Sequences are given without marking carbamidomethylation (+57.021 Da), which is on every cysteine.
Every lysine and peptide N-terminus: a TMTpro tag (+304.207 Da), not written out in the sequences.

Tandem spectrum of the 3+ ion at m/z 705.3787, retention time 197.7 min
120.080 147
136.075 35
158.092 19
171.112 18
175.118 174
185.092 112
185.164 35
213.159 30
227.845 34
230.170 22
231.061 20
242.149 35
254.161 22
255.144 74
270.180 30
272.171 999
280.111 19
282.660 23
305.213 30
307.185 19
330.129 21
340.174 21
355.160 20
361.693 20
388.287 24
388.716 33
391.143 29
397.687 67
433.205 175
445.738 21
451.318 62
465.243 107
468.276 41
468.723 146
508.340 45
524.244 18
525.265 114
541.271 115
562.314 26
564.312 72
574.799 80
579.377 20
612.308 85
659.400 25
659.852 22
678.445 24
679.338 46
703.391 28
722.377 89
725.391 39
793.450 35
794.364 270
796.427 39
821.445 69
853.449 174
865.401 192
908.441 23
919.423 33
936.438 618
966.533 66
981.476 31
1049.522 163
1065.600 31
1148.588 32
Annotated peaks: 175.118 (y1 +R) | 272.171 (y2 +P) | 541.271 (y5 +GPD) | 612.308 (y6 +A) | 725.391 (y7 +L) | 796.427 (y8 +A) | 853.449 (y9 +G) | 966.533 (y10 +L) | 1065.600 (y11 +V) | 465.243 (b1 +C) | 564.312 (b2 +V) | 679.338 (b3 +D) | 794.364 (b4 +D) | 865.401 (b5 +A) | 936.438 (b6 +A) | 1049.522 (b7 +I) | 1148.588 (b8 +V) | 158.092 (y1-17) | 254.161 (y2-18) | 255.144 (y2-17) | 524.244 (y5-17) | 908.441 (a6) | 171.112 (int(LG)) | 185.164 (int(IV-28)) | 213.159 (int(IV)) | 231.061 (int(DD)) | 242.149 (int(LGA)) | 270.180 (int(VLG)) | 330.129 (int(VDD)) | 305.213 (intact tag)
Peptide call: CVDDAAIVLGALAGPDPR, 0.99
Modifications: only the fixed ones; Elemental formula: C85[13C]7H153N23[15N]2O29S; Monoisotopic mass: 2113.1162 Da; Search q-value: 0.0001; Protein match: Glutamyl-tRNA(Gln) amidotransferase subunit A, mitochondrial (QRSL1, Q9H0R6); Protein positions: 236-253; Species: Homo sapiens; Neutral mass: 2113.114 Da; Order taken from the database: G14-D16

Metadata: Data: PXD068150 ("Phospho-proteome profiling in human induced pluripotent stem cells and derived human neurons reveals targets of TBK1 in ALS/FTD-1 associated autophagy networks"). Organism(s): Homo sapiens. Experimental condition: method: TMTpro 18-plex, Orbitrap HCD MS2. Proteins were cut into peptides with trypsin. The fragments were produced by HCD.